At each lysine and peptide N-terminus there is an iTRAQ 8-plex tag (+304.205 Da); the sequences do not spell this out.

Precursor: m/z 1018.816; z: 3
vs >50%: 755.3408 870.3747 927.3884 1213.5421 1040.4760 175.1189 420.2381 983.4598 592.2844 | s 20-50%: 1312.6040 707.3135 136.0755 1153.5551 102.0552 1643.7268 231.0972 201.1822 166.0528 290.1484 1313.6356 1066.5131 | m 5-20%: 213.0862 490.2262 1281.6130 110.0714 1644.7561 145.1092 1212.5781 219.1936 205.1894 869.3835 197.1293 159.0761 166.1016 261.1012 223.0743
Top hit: DGN[Deamidated]DYITEVVGSSMQLIGDHQAEDR
Assignment confidence: 95%
PTMs: deamidation on N3 | Intensity explained: 82% | Backbone bonds with an ion: 16 of 24 | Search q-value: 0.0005 | Organism: Acanthochromis polyacanthus | Observed mass: 3053.426 Da | Stretches of unproven order: G2-N3, T7-E8, G11-M14, G18-D19, H20-Q21, A22-E23
Assigned peaks:
imm(E): 102.0552
imm(H): 110.0714
imm(Y): 136.0755
y1: 175.1189
int(TE-H2O): 213.0862
int(TE): 231.0972
y2: 290.1484
b1: 420.2381
y4: 490.2262
b3: 592.2844
b4: 707.3135
y6: 755.3408
b5: 870.3747
y8: 927.3884
b6: 983.4598
y9: 1040.4760
y10: 1153.5551
b8: 1213.5421
y11: 1281.6130
b9: 1312.6040
y15: 1643.7268

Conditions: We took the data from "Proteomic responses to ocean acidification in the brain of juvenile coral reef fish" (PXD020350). The biological material was derived from Acanthochromis polyacanthus. Recorded for this sample: material: whole brain; time: juvenile, 5 weeks old; extract: protein, tryptic peptides, SCX fractionated; mixed channels: control and elevated CO2 (short-term, long-term, inter-generational) for sensitive and tolerant parental phenotypes. Proteins were subjected to digestion with trypsin. The spectra were recorded on Q Exactive HF.